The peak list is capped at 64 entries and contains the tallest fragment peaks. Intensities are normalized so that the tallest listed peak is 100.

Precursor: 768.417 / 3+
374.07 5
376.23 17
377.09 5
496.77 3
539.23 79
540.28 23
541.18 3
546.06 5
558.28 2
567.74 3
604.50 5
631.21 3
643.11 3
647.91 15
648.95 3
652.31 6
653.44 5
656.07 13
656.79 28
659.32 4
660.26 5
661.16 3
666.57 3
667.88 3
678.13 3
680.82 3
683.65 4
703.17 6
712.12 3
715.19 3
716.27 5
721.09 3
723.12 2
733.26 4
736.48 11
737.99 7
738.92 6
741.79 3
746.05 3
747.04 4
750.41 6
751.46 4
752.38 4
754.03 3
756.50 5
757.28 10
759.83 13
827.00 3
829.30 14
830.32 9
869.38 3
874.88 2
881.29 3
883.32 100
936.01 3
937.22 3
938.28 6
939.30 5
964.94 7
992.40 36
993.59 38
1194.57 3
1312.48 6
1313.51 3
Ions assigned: 376.23 (y1+ +K[TMT6plex]), 539.23 (y2+ +Y), 652.31 (y3+ +I), 881.29 (y5+ +DN), 938.28 (y6+ +G), 656.79 (y9++ +PFE), 737.99 (y10++ +Y), 558.28 (b3+ +[TMT6plex]-NIT), 659.32 (b4+ +T), 716.27 (b5+ +G), 829.30 (b6+ +L), 992.40 (b7+ +Y), 883.32 (b14++), 377.09 (y1+ isotope), 540.28 (y2+ isotope), 830.32 (b6+ isotope)
Match: [TMT6plex]-NITTGLYPFEGDNIYK[TMT6plex] - 0.99
Modifications: a TMT 6/10/11-plex tag on the N-terminus and a TMT 6/10/11-plex tag on K16
Formula: C101[13C]8H165N21[15N]2O31
Theoretical neutral mass: 2302.2251 Da
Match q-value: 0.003
Observed mass: 2302.229 Da

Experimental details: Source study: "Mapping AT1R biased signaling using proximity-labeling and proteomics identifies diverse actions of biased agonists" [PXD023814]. Biological source: Homo sapiens. The sample: material: cells (streptavidin-enriched proximity-labeled proteins); genotype: doxycycline-inducible AT1R-APEX overexpression; extract: biotin-streptavidin enrichment; method: TMT multiplexed labeling, Orbitrap. The protein sample was treated with trypsin for digestion. The experiment used CID for fragmentation. Fragment tolerance: 0.5 m/z.